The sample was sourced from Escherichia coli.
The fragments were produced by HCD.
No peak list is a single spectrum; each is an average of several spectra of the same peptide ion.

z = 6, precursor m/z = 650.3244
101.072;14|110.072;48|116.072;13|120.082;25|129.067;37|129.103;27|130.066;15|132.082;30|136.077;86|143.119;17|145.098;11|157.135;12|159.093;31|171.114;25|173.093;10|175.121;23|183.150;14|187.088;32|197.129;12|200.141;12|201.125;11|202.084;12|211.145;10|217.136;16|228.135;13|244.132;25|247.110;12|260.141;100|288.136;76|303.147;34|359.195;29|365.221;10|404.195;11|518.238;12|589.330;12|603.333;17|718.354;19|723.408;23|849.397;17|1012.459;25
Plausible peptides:
- QYITALN[+0.9840]IIHYMHDKYSYEASLM[+15.9949]ALHDRDVIR	very low, 30%
- QYITALN[+0.9840]IIHYM[+15.9949]HDKYSYEASLMALHDRDVIR	very low, 25%
Marked peaks, assuming the first: 175.121 (y1), 849.397 (b14-NH3++), 101.072 (a1), 110.072 (immonium H), 136.077 (immonium Y)